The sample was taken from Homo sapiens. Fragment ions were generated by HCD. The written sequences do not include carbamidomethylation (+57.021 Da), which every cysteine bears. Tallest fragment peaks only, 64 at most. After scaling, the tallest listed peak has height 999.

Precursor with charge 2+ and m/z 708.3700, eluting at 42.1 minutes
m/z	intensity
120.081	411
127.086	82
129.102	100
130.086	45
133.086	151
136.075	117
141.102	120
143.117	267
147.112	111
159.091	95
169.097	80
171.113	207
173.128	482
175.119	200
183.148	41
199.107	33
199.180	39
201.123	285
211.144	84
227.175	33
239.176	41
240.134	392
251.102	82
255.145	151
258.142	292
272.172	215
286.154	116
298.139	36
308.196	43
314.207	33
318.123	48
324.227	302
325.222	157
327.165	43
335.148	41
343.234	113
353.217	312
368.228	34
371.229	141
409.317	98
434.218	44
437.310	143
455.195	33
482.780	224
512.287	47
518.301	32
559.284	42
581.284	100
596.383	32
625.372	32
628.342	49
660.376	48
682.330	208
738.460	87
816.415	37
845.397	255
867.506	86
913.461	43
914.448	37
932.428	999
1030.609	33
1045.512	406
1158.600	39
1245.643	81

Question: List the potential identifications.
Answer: GLSLISYTFVCR (99%)

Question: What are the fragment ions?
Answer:
m/z 120.081: imm(F)
m/z 136.075: imm(Y)
m/z 143.117: a2
m/z 171.113: b2
m/z 173.128: int(LS-CO)
m/z 175.119: y1
m/z 199.180: int(LI-CO)
m/z 201.123: int(LS)
m/z 227.175: int(LI)
m/z 240.134: b3-H2O
m/z 251.102: int(SY)
m/z 258.142: b3
m/z 314.207: int(LSL)
m/z 318.123: y2-NH3
m/z 335.148: y2
m/z 343.234: a4
m/z 353.217: b4-H2O
m/z 371.229: b4
m/z 434.218: y3
m/z 581.284: y4
m/z 682.330: y5
m/z 845.397: y6
m/z 932.428: y7
m/z 1045.512: y8
m/z 1158.600: y9

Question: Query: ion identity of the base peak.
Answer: What appears at m/z 932.428 is y7, namely the last 7 residues (SYTFVCR), charge 1+.

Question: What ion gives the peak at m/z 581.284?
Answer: The peak at m/z 581.284 belongs to y4, i.e. the last 4 residues (FVCR), charge 1+.

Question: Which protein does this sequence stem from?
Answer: CD177 antigen (CD177, Q8N6Q3), residues 94 to 105.